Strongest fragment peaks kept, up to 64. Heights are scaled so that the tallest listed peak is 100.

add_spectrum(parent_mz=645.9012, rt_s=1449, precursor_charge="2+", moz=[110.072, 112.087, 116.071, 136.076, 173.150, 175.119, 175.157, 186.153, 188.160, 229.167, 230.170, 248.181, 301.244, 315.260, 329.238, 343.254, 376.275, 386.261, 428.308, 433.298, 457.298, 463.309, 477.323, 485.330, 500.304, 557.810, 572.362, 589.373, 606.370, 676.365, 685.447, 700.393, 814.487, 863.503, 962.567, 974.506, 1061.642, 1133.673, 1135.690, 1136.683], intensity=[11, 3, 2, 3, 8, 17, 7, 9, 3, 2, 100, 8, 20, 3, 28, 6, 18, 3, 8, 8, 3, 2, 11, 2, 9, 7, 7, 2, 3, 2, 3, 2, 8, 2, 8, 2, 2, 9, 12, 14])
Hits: {"(+229.16)-VVGSLETK(+229.16)": "secure"}
Modifications: a TMT 6/10/11-plex tag on the N-terminus and a TMT 6/10/11-plex tag on K8; Theoretical neutral mass: 1289.7960 Da; Precursor mass error: -6.3 ppm; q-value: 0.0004; Protein match: Non-selective voltage-gated ion channel VDAC2 (vdac2, Q8AWD0); Species: Danio rerio
Ion assignments: 230.170 whole tag; 301.244 a1; 329.238 b1; 376.275 y1; 428.308 b2; 477.323 y2; 485.330 b3; 572.362 b4; 606.370 y3; 685.447 b5; 814.487 b6; 863.503 y6; 962.567 y7

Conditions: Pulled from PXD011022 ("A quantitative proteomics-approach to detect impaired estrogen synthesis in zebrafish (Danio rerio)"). Source organism: Danio rerio. The protease here was trypsin. The measurements were made on Q Exactive.